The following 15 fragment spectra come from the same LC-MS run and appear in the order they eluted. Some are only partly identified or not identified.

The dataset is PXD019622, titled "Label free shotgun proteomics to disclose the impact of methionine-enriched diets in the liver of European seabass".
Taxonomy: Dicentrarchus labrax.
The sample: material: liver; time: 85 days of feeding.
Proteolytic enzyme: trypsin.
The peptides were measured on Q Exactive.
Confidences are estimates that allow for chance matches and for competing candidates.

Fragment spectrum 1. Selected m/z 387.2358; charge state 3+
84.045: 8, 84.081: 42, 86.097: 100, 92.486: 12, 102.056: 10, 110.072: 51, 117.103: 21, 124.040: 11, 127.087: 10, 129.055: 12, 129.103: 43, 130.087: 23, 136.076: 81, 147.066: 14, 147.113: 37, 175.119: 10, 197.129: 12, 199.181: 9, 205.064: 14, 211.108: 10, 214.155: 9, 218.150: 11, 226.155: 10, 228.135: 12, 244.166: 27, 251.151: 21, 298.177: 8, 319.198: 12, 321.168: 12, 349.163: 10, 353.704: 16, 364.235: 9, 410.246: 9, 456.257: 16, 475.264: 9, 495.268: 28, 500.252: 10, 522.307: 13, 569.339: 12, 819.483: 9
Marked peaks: 84.045 imm. Q-NH3, 84.081 imm. K-NH3, 86.097 imm. L/I, 110.072 imm. H, 129.103 y1-H2O, 130.087 y1-NH3, 147.113 y1, 211.108 b2-NH3, 218.150 y2, 228.135 b2, 251.151 internal LH, 319.198 y3, 353.704 y6++, 364.235 internal ILH, 410.246 y7++, 456.257 y4, 522.307 y9-NH3++, 569.339 y5, 819.483 y7
Top hit: VQILHIHTAK (0.99)
Modifications: none
Molecular formula: C53H90N16O13
Observed mass: 1158.686 Da

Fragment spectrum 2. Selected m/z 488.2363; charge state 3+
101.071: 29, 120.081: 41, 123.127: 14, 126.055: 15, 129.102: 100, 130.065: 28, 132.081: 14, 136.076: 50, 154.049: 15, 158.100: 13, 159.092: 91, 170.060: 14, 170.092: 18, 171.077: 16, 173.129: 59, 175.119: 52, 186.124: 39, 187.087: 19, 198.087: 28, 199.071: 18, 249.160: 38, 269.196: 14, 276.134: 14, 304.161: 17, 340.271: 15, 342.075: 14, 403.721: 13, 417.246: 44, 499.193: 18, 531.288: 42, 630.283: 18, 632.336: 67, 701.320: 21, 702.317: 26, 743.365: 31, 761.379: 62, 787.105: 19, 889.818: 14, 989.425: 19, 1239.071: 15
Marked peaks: 101.071 a1, 159.092 imm. W, 175.119 y1, 186.124 internal GK, 198.087 b2-H2O, 199.071 b2-NH3, 304.161 y2, 417.246 y3, 499.193 b4-H2O, 531.288 y4, 632.336 y5, 702.317 b6, 743.365 y6-H2O, 761.379 y6
Top hit: QSWDGKETNIER (0.99)
Modifications: none
Molecular formula: C61H95N19O23
From protein: Cellular retinoic acid-binding protein 1 (A0A8C4HPY6)
Observed mass: 1461.687 Da

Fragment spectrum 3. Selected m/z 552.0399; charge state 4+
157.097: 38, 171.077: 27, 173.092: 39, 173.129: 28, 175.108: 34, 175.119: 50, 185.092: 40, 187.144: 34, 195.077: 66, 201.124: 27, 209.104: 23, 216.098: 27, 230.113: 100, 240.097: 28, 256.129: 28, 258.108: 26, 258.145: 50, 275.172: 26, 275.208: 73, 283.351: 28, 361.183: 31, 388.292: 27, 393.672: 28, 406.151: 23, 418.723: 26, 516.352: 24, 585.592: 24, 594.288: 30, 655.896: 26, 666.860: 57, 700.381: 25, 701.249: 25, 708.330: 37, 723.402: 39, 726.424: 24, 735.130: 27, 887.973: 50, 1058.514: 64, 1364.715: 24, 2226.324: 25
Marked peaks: 230.113 b2, 275.208 y2, 388.292 y3, 516.352 y4, 666.860 y11++, 723.402 y12++
Top hit: TQTTAEQITDRDLSEQIKK (0.90)
Modifications: none
Molecular formula: C91H157N27O36
From protein: Heme oxygenase (LOC127354161, A1YVV0)
Observed mass: 2204.130 Da

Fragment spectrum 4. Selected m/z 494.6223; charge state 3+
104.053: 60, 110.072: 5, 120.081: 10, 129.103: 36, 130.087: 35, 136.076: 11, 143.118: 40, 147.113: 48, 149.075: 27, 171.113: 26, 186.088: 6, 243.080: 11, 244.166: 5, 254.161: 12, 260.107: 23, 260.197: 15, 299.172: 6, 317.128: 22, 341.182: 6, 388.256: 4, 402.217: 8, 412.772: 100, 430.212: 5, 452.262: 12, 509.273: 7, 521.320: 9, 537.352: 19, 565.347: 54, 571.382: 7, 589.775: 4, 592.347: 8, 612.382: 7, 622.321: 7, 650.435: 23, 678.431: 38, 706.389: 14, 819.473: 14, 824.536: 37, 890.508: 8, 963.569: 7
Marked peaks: 104.053 imm. M, 129.103 y1-H2O, 130.087 y1-NH3, 143.118 internal GI-CO, 147.113 y1, 171.113 internal GI, 186.088 internal QG, 243.080 b2-NH3, 254.161 internal PR, 260.107 b2, 260.197 y2, 299.172 internal QGI, 317.128 b3, 402.217 a4, 412.772 y7++, 430.212 b4, 452.262 internal PRPT, 565.347 internal PRPTI, 571.382 y5, 678.431 internal PRPTII, 824.536 y7
Top hit: MQGILDPRPTIIK (0.99)
Modifications: none
Molecular formula: C66H116N18O18S
Observed mass: 1480.845 Da

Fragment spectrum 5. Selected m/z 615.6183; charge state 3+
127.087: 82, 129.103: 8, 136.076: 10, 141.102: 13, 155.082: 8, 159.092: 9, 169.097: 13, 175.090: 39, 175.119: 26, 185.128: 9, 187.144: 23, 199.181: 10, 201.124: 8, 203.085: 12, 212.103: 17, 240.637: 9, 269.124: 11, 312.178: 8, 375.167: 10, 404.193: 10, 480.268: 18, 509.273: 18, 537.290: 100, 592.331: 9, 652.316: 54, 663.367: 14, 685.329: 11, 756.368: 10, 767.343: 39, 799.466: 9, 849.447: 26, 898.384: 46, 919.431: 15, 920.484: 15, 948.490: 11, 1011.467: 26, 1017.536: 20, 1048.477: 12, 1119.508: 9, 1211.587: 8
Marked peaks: 175.119 y1, 240.637 y4++, 312.178 y2, 480.268 y4, 537.290 y5, 685.329 y13-H2O++
Top hit: TPSDGSMPM[+15.9949]PPPPGAPHR (0.40) / TPSDGSM[+15.9949]PMPPPPGAPHR (0.20) / none of these (0.40)
Observed mass: 1843.833 Da

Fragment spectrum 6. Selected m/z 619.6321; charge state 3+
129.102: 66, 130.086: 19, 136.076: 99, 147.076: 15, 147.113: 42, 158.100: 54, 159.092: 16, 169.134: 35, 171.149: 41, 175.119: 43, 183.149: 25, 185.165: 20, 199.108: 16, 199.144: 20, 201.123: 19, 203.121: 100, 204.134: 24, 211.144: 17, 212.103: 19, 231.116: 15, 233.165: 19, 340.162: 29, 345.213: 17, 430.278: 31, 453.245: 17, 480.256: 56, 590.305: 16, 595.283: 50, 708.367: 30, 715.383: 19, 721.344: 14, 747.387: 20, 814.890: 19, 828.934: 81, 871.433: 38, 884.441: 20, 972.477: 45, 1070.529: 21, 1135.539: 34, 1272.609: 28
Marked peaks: none made
Top hit: not identified
Observed mass: 1855.874 Da

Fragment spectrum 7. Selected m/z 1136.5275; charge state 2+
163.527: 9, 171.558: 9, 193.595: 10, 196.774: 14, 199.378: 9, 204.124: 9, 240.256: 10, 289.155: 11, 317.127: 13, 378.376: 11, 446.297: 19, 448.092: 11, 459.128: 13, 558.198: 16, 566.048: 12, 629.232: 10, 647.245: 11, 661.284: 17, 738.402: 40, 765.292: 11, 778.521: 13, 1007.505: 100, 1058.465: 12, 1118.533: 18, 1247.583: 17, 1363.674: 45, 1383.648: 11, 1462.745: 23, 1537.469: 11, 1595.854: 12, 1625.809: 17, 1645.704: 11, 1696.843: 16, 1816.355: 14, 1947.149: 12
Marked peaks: 317.127 internal C[+57.0215]GV, 446.297 y4, 459.128 b5-H2O, 558.198 b6-H2O, 629.232 b7-H2O, 647.245 b7, 661.284 internal PGDYEV, 738.402 y6, 1007.505 y9, 1118.533 y10-H2O, 1247.583 y11-NH3, 1363.674 y12, 1462.745 y13, 1625.809 y14, 1696.843 y15
Top hit: DGSC[+57.0215]GVAYVVQEPGDYEVSIK (0.90)
Modifications: carbamidomethylation on C4
Molecular formula: C98H150N24O36S
From protein: Filamin C, gamma b (actin binding protein 280) (LOC127374452, A0A8C4HEM5)
Observed mass: 2271.040 Da

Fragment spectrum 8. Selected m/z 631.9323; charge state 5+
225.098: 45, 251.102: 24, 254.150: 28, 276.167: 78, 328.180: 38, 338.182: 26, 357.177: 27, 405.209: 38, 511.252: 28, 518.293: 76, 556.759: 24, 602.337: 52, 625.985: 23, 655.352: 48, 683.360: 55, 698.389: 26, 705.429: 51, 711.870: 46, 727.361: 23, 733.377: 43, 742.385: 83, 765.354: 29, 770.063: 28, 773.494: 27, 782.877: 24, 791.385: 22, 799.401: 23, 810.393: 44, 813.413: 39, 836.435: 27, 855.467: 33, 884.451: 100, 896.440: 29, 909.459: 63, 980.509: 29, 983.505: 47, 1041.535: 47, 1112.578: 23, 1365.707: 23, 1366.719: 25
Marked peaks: none made
Top hit: none found
Observed mass: 3154.625 Da

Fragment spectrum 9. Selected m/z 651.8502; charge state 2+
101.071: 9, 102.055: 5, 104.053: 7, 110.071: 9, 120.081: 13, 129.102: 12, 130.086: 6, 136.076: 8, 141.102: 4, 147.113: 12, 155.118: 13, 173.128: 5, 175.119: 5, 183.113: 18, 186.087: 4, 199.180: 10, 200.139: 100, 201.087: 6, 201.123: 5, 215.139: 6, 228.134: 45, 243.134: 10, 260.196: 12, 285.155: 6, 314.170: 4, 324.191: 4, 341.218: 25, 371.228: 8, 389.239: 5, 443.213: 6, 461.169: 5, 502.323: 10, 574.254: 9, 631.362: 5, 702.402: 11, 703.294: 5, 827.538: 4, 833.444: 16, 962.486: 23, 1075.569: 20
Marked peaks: 102.055 imm. E, 104.053 imm. M, 129.102 y1-H2O, 130.086 y1-NH3, 147.113 y1, 200.139 a2, 201.087 internal AE, 215.139 internal IE-CO, 228.134 b2, 243.134 internal IE, 260.196 y2, 314.170 internal AEL, 324.191 b3-NH3, 341.218 b3, 371.228 y3-H2O, 389.239 y3, 443.213 internal AELE, 461.169 internal EMAE, 502.323 y4, 631.362 y5, 702.402 y6, 833.444 y7, 962.486 y8, 1075.569 y9
Top hit: NLIEMAELEIK (0.99)
Modifications: none
Molecular formula: C57H99N13O19S
Observed mass: 1301.686 Da

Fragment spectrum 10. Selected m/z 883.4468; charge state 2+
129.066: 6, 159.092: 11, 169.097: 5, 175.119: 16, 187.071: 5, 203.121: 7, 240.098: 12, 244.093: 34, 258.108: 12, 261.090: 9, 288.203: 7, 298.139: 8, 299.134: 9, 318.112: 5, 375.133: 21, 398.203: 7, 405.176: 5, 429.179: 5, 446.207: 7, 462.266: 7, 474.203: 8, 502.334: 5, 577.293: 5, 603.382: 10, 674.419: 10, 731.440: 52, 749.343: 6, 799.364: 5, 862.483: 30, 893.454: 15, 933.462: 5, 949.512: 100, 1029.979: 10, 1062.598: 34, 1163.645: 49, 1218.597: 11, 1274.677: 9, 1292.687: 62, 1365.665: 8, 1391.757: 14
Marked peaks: 375.133 b3, 446.207 a4, 474.203 b4, 1274.677 y12-H2O, 1292.687 y12, 1391.757 y13
Top hit: [+42.0106]-M[+15.9949]GQVAVLISSSIC[+57.0215]TNK (0.60) / none of these (0.40)
Observed mass: 1764.879 Da
Likely interfering peptide: EQFWPAVC[+57.0215]EHFGVEALGDDSSIR (3+, m/z 883.74): 175.119 y1, 258.108 b2, 288.203 y2, 405.176 b3, 462.266 y4, 577.293 y5, 749.343 y7, 933.462 y9, 1218.597 y12, 1365.665 y13

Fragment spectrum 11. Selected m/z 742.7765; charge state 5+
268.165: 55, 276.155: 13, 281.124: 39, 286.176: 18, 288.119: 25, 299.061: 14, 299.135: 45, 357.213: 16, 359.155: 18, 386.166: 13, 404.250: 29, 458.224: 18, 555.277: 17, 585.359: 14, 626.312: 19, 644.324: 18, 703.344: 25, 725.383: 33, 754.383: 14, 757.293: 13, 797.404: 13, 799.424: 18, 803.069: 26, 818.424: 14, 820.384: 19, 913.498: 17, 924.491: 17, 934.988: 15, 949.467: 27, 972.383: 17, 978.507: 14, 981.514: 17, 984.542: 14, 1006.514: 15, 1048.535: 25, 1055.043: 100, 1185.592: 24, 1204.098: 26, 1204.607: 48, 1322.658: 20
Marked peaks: 268.165 b3-H2O, 276.155 y2, 281.124 internal PSN-H2O, 286.176 b3, 288.119 internal ATD, 299.135 internal PSN, 357.213 b4, 359.155 internal ATDA, 386.166 internal SPSN, 404.250 y3, 555.277 b6-H2O, 626.312 b7-H2O, 644.324 b7, 725.383 b8-H2O, 803.069 y22+++, 818.424 y7, 913.498 b10, 949.467 y8, 984.542 b11, 1006.514 y18++, 1048.535 y9, 1055.043 y19++, 1185.592 y10, 1204.098 y22++, 1204.607 y22++ isotope, 1322.658 y11
Top hit: ATLATDAVIGAMTSPSNPGSGYVLLHHVMGELDKEK (0.90)
Modifications: none
Molecular formula: C161H261N43O53S2
From protein: Pyridine nucleotide-disulfide oxidoreductase domain-containing protein 2 (pyroxd2, A0A8C4GTB2)
Observed mass: 3708.846 Da

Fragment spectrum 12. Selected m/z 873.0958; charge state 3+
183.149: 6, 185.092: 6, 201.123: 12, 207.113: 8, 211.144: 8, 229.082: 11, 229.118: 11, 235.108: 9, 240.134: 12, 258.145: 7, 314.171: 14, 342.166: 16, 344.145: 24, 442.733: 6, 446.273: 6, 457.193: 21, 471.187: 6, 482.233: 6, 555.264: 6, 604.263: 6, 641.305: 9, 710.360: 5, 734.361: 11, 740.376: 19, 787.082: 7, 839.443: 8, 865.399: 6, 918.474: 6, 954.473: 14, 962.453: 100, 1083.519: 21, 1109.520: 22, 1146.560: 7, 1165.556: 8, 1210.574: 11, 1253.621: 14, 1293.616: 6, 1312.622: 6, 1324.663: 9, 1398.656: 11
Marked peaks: 240.134 internal VSA-H2O, 258.145 internal VSA, 314.171 internal DVV, 344.145 internal EDV, 641.305 y5, 740.376 y6, 839.443 y7, 954.473 y8, 1083.519 y9, 1165.556 b11, 1253.621 y11, 1293.616 b12, 1324.663 y12
Top hit: GVSAVQEHDELQAGIEDVVTMSFR (0.90)
Modifications: none
Molecular formula: C111H177N31O40S
From protein: Oxaloacetate tautomerase FAHD1, mitochondrial (fahd1, A0A8P4G4N3)
Observed mass: 2616.266 Da

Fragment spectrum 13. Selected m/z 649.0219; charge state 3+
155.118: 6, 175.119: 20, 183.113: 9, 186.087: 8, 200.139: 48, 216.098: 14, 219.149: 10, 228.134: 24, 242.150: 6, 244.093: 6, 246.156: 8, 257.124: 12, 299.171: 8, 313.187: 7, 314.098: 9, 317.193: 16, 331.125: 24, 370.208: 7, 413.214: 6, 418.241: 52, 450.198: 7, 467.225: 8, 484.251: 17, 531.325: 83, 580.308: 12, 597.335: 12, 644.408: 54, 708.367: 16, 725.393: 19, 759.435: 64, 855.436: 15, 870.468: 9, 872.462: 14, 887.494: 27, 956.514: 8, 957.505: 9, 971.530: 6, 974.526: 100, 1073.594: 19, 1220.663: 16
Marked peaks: 175.119 y1, 186.087 internal GQ, 200.139 a2, 216.098 internal SQ, 228.134 b2, 242.150 internal LQ, 244.093 internal QD, 246.156 y2, 257.124 internal GQA, 299.171 internal LGQ, 313.187 internal QAL, 317.193 y3, 331.125 internal SQD, 370.208 internal LGQA, 413.214 b4, 418.241 y4, 467.225 b5-NH3, 484.251 b5, 531.325 y5, 580.308 b6-NH3, 597.335 b6, 644.408 y6, 708.367 b7-NH3, 725.393 b7, 759.435 y7, 855.436 b8-NH3, 870.468 y8-NH3, 872.462 b8, 887.494 y8, 956.514 y9-H2O, 957.505 y9-NH3, 971.530 b9, 974.526 y9, 1073.594 y10, 1220.663 y11
Top hit: NLGQALQFVSQDILTAAR (0.99)
Modifications: none
Molecular formula: C85H141N25O27
Observed mass: 1944.044 Da

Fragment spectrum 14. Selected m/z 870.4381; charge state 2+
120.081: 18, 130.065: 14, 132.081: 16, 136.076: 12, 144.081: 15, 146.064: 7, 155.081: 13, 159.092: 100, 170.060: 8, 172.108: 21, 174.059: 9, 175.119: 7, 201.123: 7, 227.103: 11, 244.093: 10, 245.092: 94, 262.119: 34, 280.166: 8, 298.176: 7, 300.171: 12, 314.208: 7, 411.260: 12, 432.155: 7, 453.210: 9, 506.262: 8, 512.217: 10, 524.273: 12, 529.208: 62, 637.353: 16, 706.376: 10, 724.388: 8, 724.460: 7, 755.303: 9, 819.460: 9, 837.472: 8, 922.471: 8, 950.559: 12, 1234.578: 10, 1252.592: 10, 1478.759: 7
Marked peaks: none made
Top hit: no confident match
Observed mass: 1738.862 Da

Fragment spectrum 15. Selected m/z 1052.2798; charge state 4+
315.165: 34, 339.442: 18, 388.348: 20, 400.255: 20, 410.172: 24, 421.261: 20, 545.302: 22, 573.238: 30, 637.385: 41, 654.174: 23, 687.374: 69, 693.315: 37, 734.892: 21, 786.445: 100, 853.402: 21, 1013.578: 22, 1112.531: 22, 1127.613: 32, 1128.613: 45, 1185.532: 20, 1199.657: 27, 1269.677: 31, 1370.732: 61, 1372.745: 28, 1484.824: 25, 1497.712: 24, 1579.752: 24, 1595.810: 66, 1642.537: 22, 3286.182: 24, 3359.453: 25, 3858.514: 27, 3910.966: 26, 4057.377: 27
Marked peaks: none made
Top hit: no confident match
Observed mass: 4205.090 Da